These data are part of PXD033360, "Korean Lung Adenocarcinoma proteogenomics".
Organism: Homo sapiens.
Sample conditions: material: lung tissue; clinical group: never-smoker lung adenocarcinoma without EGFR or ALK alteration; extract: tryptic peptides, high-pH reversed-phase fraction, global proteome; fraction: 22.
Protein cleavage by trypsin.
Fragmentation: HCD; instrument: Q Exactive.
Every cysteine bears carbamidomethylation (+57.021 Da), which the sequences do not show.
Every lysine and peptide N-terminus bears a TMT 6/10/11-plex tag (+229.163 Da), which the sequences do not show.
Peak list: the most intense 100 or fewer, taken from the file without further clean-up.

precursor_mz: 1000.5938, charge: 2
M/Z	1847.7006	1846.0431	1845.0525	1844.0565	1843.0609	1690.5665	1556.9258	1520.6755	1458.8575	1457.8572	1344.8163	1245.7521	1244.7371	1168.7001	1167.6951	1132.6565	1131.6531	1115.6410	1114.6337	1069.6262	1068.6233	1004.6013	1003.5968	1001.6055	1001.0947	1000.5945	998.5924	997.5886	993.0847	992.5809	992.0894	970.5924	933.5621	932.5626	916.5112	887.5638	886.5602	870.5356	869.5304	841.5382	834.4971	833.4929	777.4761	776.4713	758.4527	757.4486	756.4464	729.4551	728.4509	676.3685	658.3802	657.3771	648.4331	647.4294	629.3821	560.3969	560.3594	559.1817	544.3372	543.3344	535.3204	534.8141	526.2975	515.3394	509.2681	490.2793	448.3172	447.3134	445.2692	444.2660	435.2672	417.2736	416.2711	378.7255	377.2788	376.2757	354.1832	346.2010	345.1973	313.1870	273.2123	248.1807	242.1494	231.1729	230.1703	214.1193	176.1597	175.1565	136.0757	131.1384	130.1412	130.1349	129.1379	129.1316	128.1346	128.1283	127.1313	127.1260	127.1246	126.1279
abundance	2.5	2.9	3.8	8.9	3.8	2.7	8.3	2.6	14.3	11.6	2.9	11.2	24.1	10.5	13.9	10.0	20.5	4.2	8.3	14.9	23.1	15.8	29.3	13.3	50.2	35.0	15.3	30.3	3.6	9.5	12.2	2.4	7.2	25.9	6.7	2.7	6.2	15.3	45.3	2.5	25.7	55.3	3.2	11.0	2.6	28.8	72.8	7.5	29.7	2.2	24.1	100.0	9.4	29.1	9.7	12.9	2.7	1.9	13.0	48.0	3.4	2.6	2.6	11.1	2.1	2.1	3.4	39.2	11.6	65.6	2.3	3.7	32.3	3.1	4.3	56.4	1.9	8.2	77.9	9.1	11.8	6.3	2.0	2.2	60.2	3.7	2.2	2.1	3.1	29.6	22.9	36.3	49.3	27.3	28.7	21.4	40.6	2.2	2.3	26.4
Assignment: DVVNVLQAVGESLAK - 99%
Mods: only the fixed ones | Molecular formula: C83[13C]8H156N20[15N]2O27 | Calculated monoisotopic mass: 1999.1719 Da | Mass error: +0.6 ppm | Share of listed intensity explained: 92% | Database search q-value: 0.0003 | From protein: GRIP and coiled-coil domain-containing protein 2 (GCC2, Q8IWJ2) | Position in protein: 778-792 | Species: Homo sapiens | Neutral mass: 1999.173 Da | Order not fixed by the main ion series: none
Assigned peaks:
* 657.3771 = b4
* 345.1973 = b1
* 756.4464 = b5
* 444.2660 = b2
* 230.1703 = cleaved tag
* 376.2757 = y1
* 833.4929 = y6
* 1001.0947 = parent²⁺ M+1
* 129.1379 = tag reporter
* 543.3344 = b3
* 869.5304 = b6
* 127.1313 = tag reporter
* 447.3134 = y2
* 130.1349 = tag reporter
* 1000.5945 = parent²⁺
* 416.2711 = a2
* 997.5886 = b7
* 728.4509 = a5
* 131.1384 = tag reporter
* 1003.5968 = y8
* 647.4294 = y4
* 757.4486 = b5 M+1
* 128.1346 = tag reporter
* 129.1316 = tag reporter
* 126.1279 = tag reporter
* 932.5626 = y7
* 834.4971 = y6 M+1
* 658.3802 = b4 M+1
* 1244.7371 = y10
* 1068.6233 = b8
* 130.1412 = tag reporter
* 128.1283 = tag reporter
* 1131.6531 = y9
* 1004.6013 = y8 M+1
* 870.5356 = b6 M+1
* 998.5924 = b7 M+1
* 1069.6262 = b8 M+1
* 1458.8575 = y12 M+1
* 1167.6951 = b9
* 544.3372 = b3 M+1
* 560.3969 = y3
* 992.0894 = parent-NH3²⁺
* 1457.8572 = y12
* 445.2692 = b2 M+1
* 515.3394 = a3
* 776.4713 = y5
* 1168.7001 = b9 M+1
* 1132.6565 = y9 M+1
* 629.3821 = a4
* 648.4331 = y4 M+1
* 313.1870 = int. VVN
* 1556.9258 = y13
* 1114.6337 = y9-NH3
* 346.2010 = b1 M+1
* 729.4551 = a5 M+1
* 933.5621 = y7 M+1
* 377.2788 = y1 M+1
* 1115.6410 = y9-NH3 M+1
* 417.2736 = a2 M+1
* 214.1193 = int. VN
* 448.3172 = y2 M+1
* 777.4761 = y5 M+1
* 758.4527 = b5 M+2
* 841.5382 = a6
* 127.1246 = tag reporter
* 231.1729 = cleaved tag M+1
* 127.1260 = tag reporter
* 242.1494 = int. LQ